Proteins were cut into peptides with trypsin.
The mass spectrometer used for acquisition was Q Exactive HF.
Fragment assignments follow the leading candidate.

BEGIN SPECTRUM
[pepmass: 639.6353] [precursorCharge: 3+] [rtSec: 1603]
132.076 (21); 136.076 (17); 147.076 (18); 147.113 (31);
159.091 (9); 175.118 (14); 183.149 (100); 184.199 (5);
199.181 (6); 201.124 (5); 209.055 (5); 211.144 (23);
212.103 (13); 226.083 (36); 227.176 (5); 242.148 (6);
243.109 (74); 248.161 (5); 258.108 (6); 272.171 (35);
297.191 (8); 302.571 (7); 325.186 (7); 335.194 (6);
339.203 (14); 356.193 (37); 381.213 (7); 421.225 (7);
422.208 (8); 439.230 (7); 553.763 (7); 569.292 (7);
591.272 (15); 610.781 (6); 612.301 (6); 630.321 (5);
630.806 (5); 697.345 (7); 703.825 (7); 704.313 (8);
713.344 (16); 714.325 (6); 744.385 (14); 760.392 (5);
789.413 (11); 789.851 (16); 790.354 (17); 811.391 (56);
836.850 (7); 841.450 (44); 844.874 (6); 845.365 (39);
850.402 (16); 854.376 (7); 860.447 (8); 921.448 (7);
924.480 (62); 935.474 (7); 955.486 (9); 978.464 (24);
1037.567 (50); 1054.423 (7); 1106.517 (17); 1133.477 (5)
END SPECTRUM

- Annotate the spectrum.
  y1 +K 147.11, y2 +T 248.16, y3 +S 335.19, y5 +NY 612.30, y6 +T 713.34, y7 +H 850.40, y8 +A 921.45, y9 +G 978.46, y11 +GA 1106.52, y11++ 553.76, y12++ +N 610.78, y13++ +W 703.83, y15++ +GD 789.85, b2 +PI 211.14, b3 +Q 339.20, y16-H2O++ 844.87, y16-NH3++ 845.37, a2 183.15, int. NGA 243.11, imm. Y 136.08, imm. W 159.09, y15++ isotope 790.35

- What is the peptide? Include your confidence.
  PIQGDWNGAGAHTNYSTK (99%)

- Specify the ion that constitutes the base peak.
  The signal at m/z 183.149 corresponds to a2, namely the first 2 residues (PI), charge 1+, minus CO.

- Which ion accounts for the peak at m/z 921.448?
  m/z: 921.448 | Ion: y8 | Description: the last 8 residues (AHTNYSTK), charge 1+